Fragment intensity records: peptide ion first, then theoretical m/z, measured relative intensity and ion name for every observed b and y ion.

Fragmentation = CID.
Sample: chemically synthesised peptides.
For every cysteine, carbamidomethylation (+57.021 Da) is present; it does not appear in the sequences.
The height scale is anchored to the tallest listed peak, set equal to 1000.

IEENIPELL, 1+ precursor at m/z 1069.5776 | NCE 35
372.177  20 b3
471.281  1000 y4
486.219  110 b4
584.365  50 y5
599.304  550 b5
696.356  40 b6
698.408  30 y6
825.399  190 b7
827.451  40 y7
938.483  900 b8

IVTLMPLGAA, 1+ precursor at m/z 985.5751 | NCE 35
427.292  50 b4
428.250  780 y5
558.332  170 b5
559.291  160 y6
655.385  50 b6
672.375  60 y7
768.469  170 b7
773.423  120 y8
825.490  270 b8
872.491  30 y9
896.527  1000 b9

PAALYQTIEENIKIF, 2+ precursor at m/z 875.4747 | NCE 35
279.170  20 y2
353.218  60 b4
407.265  110 y3
516.282  80 b5
520.349  30 y4
634.392  50 y5
644.340  120 b6
736.393  100 b13(2+)
745.388  60 b7
763.435  80 y6
792.935  1000 b14(2+)
858.472  90 b8
892.477  90 y7
987.515  90 b9
1005.562  70 y8
1106.609  140 y9
1116.557  80 b10
1230.600  120 b11
1234.668  110 y10
1343.684  480 b12
1397.731  130 y11
1471.779  110 b13
1510.815  40 y12
1581.852  20 y13

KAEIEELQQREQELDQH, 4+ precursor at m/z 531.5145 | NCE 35
156.077  10 y1
256.627  40 y4(2+)
284.135  40 y2
286.158  20 b5(2+)
329.182  20 b3
350.679  40 b6(2+)
385.177  20 y6(2+)
394.855  50 y9(3+)
399.162  140 y3
407.221  180 b7(2+)
409.223  30 b10(3+)
437.541  190 y10(3+)
442.266  100 b4
449.699  10 y7(2+)
452.237  60 b11(3+)
471.251  180 b8(2+)
475.236  130 y11(3+)
494.923  120 b12(3+)
512.246  170 y4
518.250  120 y12(3+)
537.937  50 b13(3+)
561.264  30 y13(3+)
571.309  100 b5
575.632  90 b14(3+)
591.779  920 y9(2+)
598.959  20 y14(3+)
613.330  80 b10(2+)
613.974  40 b15(3+)
641.289  110 y5
641.973  40 y15(3+)
655.808  1000 y10(2+)
656.660  200 b16(3+)
665.652  10 y16(3+)
677.852  100 b11(2+)
700.351  580 b6
712.350  120 y11(2+)
741.881  90 b12(2+)
769.348  60 y6
776.871  70 y12(2+)
806.402  260 b13(2+)
813.435  130 b7
898.390  20 y7
941.494  20 b8

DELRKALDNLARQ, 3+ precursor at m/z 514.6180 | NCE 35
147.076  60 y1
244.153  60 y4(2+)
245.077  149 b2
301.174  45 y5(2+)
303.178  75 y2
321.682  15 b5(2+)
357.201  119 b6(2+)
358.161  60 b3
358.688  45 y6(2+)
374.215  433 y3
413.743  209 b7(2+)
415.230  224 y7(2+)
450.749  209 y8(2+)
471.256  478 b8(2+)
487.299  492 y4
528.278  45 b9(2+)
584.820  164 b10(2+)
592.847  179 y10(2+)
601.342  448 y5
620.338  164 b11(2+)
642.357  284 b5
649.389  254 y11(2+)
698.389  1000 b12(2+)
713.394  90 b6
716.369  209 y6
826.478  90 b7
829.453  75 y7
900.490  45 y8
941.505  30 b8